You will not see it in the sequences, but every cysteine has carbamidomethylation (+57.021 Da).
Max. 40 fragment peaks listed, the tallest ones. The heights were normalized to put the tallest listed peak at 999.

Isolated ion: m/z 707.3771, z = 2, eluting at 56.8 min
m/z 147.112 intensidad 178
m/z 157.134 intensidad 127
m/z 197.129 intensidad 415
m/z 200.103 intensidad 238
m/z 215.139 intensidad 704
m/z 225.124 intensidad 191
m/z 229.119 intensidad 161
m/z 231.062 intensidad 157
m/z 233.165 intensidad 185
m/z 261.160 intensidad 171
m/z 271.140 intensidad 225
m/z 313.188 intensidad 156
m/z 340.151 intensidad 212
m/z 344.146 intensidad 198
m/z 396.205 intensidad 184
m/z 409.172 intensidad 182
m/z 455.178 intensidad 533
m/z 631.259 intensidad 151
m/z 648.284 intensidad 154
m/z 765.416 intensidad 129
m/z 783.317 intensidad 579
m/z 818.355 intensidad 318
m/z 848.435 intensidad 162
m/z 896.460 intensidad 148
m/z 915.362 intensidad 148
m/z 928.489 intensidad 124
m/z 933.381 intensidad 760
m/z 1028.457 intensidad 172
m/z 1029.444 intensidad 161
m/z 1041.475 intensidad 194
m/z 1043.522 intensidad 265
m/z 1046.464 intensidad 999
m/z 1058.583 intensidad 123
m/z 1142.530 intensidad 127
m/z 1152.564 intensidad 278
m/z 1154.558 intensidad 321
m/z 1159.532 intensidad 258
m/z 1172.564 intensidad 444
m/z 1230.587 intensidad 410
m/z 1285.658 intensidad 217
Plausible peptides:
* KLEFMYDNLLK: 0.99
Molecular formula: C66H104N14O18S
Theoretical neutral mass: 1412.7374 Da
Precursor error: +1.6 ppm
Explained intensity: 17%
Neutral mass: 1412.740 Da
Identified fragments: 147.112 y1, 765.416 y6, 896.460 y7, 1041.475 b8, 1043.522 y8, 1154.558 b9, 1172.564 y9, 1285.658 y10

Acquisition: Conditions of this sample: organism: Treponema phagedenis; material: cell pellet. The digesting enzyme was trypsin. Data acquired on Q Exactive.